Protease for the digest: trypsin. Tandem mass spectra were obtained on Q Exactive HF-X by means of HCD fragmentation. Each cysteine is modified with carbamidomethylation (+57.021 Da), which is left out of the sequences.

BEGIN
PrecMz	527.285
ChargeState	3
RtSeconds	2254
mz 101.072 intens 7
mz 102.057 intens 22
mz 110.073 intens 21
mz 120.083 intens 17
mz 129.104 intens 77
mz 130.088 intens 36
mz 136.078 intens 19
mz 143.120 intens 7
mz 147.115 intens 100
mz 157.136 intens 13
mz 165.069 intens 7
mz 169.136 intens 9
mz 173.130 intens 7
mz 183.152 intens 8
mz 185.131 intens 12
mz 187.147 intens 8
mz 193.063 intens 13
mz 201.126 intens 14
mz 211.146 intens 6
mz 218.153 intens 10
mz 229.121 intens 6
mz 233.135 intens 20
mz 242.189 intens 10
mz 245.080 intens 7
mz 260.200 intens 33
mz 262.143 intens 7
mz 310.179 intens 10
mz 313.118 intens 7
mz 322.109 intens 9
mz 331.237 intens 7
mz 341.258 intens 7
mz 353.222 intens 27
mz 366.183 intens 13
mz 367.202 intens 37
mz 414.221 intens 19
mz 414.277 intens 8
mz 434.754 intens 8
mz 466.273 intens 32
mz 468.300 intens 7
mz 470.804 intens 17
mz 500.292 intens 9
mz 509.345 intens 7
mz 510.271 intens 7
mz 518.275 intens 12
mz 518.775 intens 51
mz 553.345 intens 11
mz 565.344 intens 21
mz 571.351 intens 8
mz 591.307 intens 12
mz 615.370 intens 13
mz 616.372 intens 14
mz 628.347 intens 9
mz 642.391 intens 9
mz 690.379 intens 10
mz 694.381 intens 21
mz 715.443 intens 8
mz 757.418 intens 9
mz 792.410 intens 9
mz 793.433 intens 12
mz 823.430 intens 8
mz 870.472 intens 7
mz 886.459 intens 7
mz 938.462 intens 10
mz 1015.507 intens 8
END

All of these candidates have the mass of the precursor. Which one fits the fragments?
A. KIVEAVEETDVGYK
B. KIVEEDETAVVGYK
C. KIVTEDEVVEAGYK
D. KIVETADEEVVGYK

Answer: D (KIVETADEEVVGYK).

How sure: 0.99
Ions assigned: [(102.057, "immonium E"), (129.104, "y1-H2O"), (130.088, "y1-NH3"), (136.078, "immonium Y"), (147.115, "y1"), (242.189, "b2"), (310.179, "y2"), (341.258, "b3"), (367.202, "y3"), (466.273, "y4"), (553.345, "b5-H2O"), (565.344, "y5"), (571.351, "b5"), (642.391, "b6"), (694.381, "y6"), (757.418, "b7"), (823.430, "y7"), (886.459, "b8"), (938.462, "y8"), (1015.507, "b9")]